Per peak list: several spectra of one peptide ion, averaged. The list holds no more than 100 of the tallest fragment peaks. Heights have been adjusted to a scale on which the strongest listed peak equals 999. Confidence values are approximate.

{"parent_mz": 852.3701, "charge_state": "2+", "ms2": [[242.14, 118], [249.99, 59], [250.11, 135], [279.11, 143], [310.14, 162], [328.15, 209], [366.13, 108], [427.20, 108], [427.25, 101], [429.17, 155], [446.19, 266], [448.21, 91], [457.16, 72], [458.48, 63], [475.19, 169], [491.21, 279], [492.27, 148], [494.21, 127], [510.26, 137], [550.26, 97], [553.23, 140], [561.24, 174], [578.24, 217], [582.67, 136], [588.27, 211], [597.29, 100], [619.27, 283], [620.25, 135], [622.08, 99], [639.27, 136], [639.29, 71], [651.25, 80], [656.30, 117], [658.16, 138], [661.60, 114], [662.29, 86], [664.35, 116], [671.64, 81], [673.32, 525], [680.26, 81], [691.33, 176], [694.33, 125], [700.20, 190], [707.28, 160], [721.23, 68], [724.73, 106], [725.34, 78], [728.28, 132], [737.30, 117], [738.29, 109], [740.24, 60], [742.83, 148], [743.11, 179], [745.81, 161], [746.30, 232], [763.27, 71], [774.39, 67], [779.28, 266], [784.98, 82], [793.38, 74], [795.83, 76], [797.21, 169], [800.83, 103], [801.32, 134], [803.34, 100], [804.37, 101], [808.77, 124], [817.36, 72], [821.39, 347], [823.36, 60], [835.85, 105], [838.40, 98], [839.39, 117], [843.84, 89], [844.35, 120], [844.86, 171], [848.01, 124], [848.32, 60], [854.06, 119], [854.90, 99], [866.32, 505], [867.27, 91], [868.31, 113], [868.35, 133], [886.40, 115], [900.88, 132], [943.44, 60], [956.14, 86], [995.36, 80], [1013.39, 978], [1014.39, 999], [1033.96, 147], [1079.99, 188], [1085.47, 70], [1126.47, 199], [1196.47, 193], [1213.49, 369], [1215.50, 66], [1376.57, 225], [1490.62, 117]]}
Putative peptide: NVNYSIFSC(+57.02)GN(+0.98)GNEK, toss-up, 55%; alternatively NVNYSIFSC(+57.02)GNGN(+0.98)EK, toss-up, 45%
The peaks do not settle the modification site.
From protein: DNA-directed RNA polymerase subunit alpha (rpoA, P09562) | Residues: 181-195
Annotation (best match): y6 (619.27) | y7 +C(+57.02) (779.28) | y8 +S (866.32) | y9 +F (1013.39) | y10 +I (1126.47) | y11 +S (1213.49) | y12 +Y (1376.57) | y13 +N (1490.62) | y13^2 (745.81) | b3 +NVN (328.15) | b4 +Y (491.21) | b5 +S (578.24) | b6 +I (691.33) | b7 +F (838.40) | b9 +SC(+57.02) (1085.47) | y8-18 (848.32) | y9-18 (995.36) | y11-17 (1196.47) | y12-17^2 (680.26) | y13-17^2 (737.30) | b3-18 (310.14) | b5-17 (561.24) | b6-18 (673.32) | b7-17 (821.39) | a5 (550.26) | p-17^2 (843.84) | y13^2 isotope (746.30) | p-17^2 isotope (844.35) | p-17^2 2nd isotope (844.86) | y9 isotope (1014.39)

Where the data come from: Material from Zea mays was analysed. Fragmentation mode: CID.